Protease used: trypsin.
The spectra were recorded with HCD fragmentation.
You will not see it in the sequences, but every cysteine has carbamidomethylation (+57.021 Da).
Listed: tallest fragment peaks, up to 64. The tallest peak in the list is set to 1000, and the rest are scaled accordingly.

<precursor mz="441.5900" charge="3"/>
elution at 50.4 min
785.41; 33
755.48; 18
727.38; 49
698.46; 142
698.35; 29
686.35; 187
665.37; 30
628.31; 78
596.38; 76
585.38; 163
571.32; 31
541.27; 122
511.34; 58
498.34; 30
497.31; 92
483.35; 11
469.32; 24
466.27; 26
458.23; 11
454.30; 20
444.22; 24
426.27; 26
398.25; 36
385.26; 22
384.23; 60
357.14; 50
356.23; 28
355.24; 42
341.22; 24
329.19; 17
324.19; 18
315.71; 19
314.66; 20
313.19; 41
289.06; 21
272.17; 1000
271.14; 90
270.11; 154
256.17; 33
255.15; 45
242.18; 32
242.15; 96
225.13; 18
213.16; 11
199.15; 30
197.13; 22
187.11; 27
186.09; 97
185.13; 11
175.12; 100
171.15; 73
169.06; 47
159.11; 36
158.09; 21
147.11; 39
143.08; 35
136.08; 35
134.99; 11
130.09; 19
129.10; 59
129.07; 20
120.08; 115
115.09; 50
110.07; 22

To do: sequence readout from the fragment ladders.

Converting the precursor at m/z 441.5900 (3+) to neutral mass gives 1321.748 Da.

y ladder as read from the C-terminus, with water plus a proton (19.018) as the base:
y1 175.12: +156.10 = R
y2 272.17: +97.05 = P
y4 444.22: +172.05 = a gap, perhaps D + G
y5 541.27: +97.05 = P
y6 628.31: +87.04 = S
y7 727.38: +99.07 = V
Last y ion to MH+: 595.38 = a gap, left open

b series, N-terminal end first, starting from the mass of a proton (1.007):
b2 143.08: +142.07 = possibly A + A
b3 256.17: +113.09 = L/I
b4 384.23: +128.06 = Q
b5 497.31: +113.08 = L/I
b6 596.38: +99.07 = V

What the steps support is [142.07]LQLVVSP[172.05]PR; they leave the rest open. L stands for leucine or isoleucine, which have the same mass.

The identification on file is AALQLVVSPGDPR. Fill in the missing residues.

Gap 142.07 -> AA (142.074)
Gap 172.05 -> GD (172.048)
The peptide's calculated mass is 1321.735 Da.

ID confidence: 0.99
Interpreted peaks: 115.09 = a(2) | 143.08 = b(2) | 158.09 = y(1)-NH3 | 159.11 = int(VS-CO) | 171.15 = int(VV-CO) | 175.12 = y(1) | 185.13 = int(AL) | 187.11 = int(VS) | 199.15 = int(VV) | 213.16 = int(LV) | 242.15 = int(LQ) | 255.15 = y(2)-NH3 | 256.17 = b(3) | 270.11 = int(PGD) | 271.14 = y(5) 2+ | 272.17 = y(2) | 313.19 = int(ALQ) | 314.66 = y(6) 2+ | 341.22 = int(QLV) | 355.24 = int(LQL) | 356.23 = a(4) | 357.14 = int(SPGD) | 384.23 = b(4) | 426.27 = int(ALQL) | 444.22 = y(4) | 454.30 = int(LQLV) | 469.32 = a(5) | 497.31 = b(5) | 541.27 = y(5) | 596.38 = b(6) | 628.31 = y(6) | 727.38 = y(7)